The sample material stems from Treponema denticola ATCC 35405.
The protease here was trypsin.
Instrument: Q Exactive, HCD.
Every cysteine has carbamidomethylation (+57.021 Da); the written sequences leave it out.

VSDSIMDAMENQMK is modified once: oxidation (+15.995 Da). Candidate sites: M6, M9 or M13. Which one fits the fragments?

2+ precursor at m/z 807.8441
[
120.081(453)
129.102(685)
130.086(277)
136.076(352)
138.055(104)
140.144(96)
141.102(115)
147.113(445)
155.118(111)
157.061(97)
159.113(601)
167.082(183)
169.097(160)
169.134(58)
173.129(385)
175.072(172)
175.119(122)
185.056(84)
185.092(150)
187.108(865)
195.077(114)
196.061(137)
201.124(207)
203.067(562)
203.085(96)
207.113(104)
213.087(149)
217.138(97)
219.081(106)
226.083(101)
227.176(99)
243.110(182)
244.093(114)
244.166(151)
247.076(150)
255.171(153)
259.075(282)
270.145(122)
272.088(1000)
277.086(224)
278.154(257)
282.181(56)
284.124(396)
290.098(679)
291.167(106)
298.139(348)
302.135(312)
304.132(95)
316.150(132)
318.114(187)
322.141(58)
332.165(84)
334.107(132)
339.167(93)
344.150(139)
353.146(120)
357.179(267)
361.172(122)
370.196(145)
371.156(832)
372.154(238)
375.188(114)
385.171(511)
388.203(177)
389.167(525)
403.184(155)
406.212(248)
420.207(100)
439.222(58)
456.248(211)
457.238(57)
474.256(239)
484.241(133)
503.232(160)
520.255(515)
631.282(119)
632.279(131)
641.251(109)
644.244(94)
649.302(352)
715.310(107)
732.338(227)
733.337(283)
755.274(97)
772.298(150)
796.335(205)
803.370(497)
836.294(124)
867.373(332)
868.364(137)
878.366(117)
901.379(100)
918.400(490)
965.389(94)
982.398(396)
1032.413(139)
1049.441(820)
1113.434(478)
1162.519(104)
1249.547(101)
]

Fits M9, not M6: y6 at 796.335, y7 at 867.373 and y8 at 982.398. Compatible with y2 at 278.154, y4 at 520.255 and y5 at 649.302: M9. Not compatible: M13. Modified at M9: VSDSIMDAM(ox)ENQMK.

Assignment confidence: 99%
Annotation: [(272.088, "SDS-H2O internal"), (187.108, "b2"), (371.156, "b4-H2O"), (1049.441, "y9-CH4SO"), (129.102, "y1-H2O"), (290.098, "SDS internal"), (159.113, "a2"), (389.167, "b4"), (520.255, "y4"), (803.370, "y7-CH4SO"), (918.400, "y8-CH4SO"), (1113.434, "y9"), (147.113, "y1"), (284.124, "b3-H2O"), (982.398, "y8"), (649.302, "y5"), (298.139, "DSI-H2O internal"), (867.373, "y7"), (302.135, "b3"), (130.086, "y1-NH3"), (278.154, "y2"), (406.212, "y3"), (372.154, "ENQ internal"), (732.338, "y6-CH4SO"), (796.335, "y6"), (318.114, "MDA internal"), (388.203, "y3-H2O"), (503.232, "y4-NH3"), (169.097, "b2-H2O"), (403.184, "SDSI internal"), (484.241, "b5-H2O"), (316.150, "DSI internal"), (334.107, "DAM(ox) internal"), (361.172, "a4"), (631.282, "y5-H2O"), (1162.519, "y10-CH4SO"), (332.165, "SIM internal")]